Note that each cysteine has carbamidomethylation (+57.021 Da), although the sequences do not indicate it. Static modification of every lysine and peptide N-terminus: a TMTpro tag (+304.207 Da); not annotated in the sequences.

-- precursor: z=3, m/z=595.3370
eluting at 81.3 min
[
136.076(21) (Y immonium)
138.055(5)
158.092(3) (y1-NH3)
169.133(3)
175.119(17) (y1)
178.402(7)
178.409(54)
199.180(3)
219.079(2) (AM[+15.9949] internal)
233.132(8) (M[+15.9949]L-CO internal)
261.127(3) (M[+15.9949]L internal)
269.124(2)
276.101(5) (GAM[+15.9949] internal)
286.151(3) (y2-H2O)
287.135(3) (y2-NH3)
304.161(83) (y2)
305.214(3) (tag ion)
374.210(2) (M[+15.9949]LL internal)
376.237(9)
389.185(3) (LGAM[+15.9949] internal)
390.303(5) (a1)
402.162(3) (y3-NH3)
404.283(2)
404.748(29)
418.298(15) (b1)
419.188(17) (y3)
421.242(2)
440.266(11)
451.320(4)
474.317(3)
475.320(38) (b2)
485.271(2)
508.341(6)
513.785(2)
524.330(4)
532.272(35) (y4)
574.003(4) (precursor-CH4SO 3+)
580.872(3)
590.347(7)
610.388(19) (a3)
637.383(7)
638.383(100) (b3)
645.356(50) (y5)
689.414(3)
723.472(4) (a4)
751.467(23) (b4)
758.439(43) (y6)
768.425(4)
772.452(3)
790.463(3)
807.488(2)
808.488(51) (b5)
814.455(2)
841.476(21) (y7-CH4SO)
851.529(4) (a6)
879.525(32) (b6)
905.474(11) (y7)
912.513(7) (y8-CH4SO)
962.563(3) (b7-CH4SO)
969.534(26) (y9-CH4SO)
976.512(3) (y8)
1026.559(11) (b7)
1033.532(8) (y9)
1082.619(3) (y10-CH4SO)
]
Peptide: IGYLGAM[+15.9949]LLLDER
Assignment confidence: firm, 99%
Modifications: oxidation on M7; Chemical formula: C74[13C]7H135N17[15N]2O23S; Monoisotopic mass: 1782.9874 Da; Precursor mass error: +1.0 ppm; Explained intensity: 79%; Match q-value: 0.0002; Source protein: AP-1 complex subunit gamma-1 (AP1G1, O43747); Taxon: Homo sapiens; Measured neutral mass: 1782.989 Da; Residues the ladder does not order: none

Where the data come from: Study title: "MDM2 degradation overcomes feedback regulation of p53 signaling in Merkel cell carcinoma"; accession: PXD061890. Taxon: Homo sapiens. Protease used: trypsin. Measured on Orbitrap Fusion Lumos (HCD).